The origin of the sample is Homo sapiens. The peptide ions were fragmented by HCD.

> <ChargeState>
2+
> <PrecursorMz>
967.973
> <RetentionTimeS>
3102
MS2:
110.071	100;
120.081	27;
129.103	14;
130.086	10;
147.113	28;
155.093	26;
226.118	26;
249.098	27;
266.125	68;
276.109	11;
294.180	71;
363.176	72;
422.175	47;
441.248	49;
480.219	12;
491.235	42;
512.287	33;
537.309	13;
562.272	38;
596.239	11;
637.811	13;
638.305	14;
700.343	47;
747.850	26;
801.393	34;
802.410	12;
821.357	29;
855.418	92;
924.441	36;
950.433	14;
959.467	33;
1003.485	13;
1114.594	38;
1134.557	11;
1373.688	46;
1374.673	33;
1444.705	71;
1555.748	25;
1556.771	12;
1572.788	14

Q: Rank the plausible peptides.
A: PQHQAGSDSLLTGMAFFK
Confidence: confident

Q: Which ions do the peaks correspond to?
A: 110.071 (imm(H)), 120.081 (imm(F)), 129.103 (y1-18), 130.086 (y1-17), 147.113 (y1), 226.118 (b2), 266.125 (int(QH)), 294.180 (y2), 363.176 (b3), 441.248 (y3), 491.235 (b4), 512.287 (y4), 562.272 (b5), 637.811 (b13-18^2+), 638.305 (b13-17^2+), 700.343 (y6), 747.850 (b15^2+), 801.393 (y7), 821.357 (b8), 855.418 (y16^2+), 959.467 (parent-17^2+), 1114.594 (y10), 1134.557 (b11), 1373.688 (y13), 1444.705 (y14), 1555.748 (y15-17)

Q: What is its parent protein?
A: CCR4-NOT transcription complex subunit 7 (CNOT7, Q9UIV1), residues 223 to 240.

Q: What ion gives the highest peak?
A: The peak at m/z 110.071 is the ion imm(H), which here means the immonium ion of histidine.

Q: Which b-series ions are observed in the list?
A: b2, b3, b4, b5, b8, b11 and b15.